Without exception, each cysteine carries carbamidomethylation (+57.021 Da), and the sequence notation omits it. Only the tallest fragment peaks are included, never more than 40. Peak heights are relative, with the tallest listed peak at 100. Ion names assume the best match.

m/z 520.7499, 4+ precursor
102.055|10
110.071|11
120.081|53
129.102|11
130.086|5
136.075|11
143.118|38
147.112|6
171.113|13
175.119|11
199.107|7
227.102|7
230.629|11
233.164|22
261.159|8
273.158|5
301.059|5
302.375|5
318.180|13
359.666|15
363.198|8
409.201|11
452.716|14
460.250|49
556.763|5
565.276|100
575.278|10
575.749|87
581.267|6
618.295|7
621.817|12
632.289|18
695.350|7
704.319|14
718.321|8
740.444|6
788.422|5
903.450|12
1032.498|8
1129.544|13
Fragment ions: y1 +R 175.119, y3 +TS 363.198, y4 +P 460.250, y4++ 230.629, y5 +D 575.278, y6 +E 704.319, b5 581.267, b6 +H 718.321, b6++ 359.666, b7++ +V 409.201, b8++ +S 452.716, b10++ +MD 575.749, b11++ +L 632.289, internal-PT 199.107, imm(E) 102.055, imm(H) 110.071, imm(Y) 136.075
Best hit: RSSSYHVSMDLLEDPTSR
ID confidence: confident, 99%
Elemental formula: C86H138N26O32S | Monoisotopic mass: 2078.9691 Da | Explained intensity: 45% | Backbone bonds with an ion: 11 of 17 | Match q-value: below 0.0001 | Organism: Mus musculus | Observed mass: 2078.970 Da | Residues whose order the peaks leave open: R1-Y5, M9-D10, T16-S17
Looks chimeric with: GLFLPEDENLREK, charge 3, m/z 520.61; its peaks: y1 147.112, b2 171.113, b3 318.180, y6 788.422, y7 903.450, y8 1032.498, y9 1129.544

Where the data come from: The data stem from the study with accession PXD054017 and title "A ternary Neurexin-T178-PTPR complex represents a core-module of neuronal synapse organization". Species in the dataset: Mus musculus and Rattus norvegicus. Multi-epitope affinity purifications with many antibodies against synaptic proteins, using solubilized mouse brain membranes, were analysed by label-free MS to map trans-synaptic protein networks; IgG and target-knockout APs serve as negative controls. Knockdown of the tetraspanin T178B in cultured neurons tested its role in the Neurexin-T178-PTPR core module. The sample: material: brain membrane fraction; treatment: none (input membranes); method: Q Exactive HF-X, HCD top25. The sample was digested using trypsin. Fragmentation: HCD.